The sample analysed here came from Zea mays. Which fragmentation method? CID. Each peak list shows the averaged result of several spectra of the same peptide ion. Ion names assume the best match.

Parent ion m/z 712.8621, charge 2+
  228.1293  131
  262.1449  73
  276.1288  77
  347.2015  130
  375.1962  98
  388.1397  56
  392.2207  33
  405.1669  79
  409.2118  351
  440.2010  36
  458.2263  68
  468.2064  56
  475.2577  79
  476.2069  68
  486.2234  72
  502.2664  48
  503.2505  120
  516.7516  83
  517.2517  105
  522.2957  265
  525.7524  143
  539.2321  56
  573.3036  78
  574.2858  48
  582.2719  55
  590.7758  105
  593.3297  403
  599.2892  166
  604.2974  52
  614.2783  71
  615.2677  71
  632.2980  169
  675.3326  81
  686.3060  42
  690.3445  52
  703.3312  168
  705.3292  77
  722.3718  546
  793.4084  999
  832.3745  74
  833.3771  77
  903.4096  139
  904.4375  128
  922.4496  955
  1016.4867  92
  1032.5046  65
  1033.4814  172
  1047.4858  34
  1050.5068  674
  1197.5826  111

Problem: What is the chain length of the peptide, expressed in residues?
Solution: Residue count: 13.

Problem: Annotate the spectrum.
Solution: y2 +SR at 262.1449, y3 +F at 409.2118, y4 +I at 522.2957, y5 +A at 593.3297, y6 +E at 722.3718, y7 +A at 793.4084, y8 +E at 922.4496, y9 +Q at 1050.5068, y9²⁺ at 525.7524, y10 +F at 1197.5826, y10²⁺ at 599.2892, b3 +GGL at 228.1293, b4 +F at 375.1962, b5 +Q at 503.2505, b6 +E at 632.2980, b7 +A at 703.3312, b8 +E at 832.3745, b9 +A at 903.4096, b10 +I at 1016.4867, y8-H2O at 904.4375, y9-H2O at 1032.5046, y9-NH3 at 1033.4814, y9-H2O²⁺ at 516.7516, y9-NH3²⁺ at 517.2517, y10-NH3²⁺ at 590.7758, y12-H2O²⁺ at 675.3326, b5-NH3 at 486.2234, b6-H2O at 614.2783, b6-NH3 at 615.2677, b7-NH3 at 686.3060, a4 at 347.2015, a5 at 475.2577, a6 at 604.2974, int FQ at 276.1288, int FQE at 405.1669, int FQEA at 476.2069, b8 M+1 at 833.3771

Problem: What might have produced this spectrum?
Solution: GGLFQEAEAIFSR
Confidence: very strong, 99%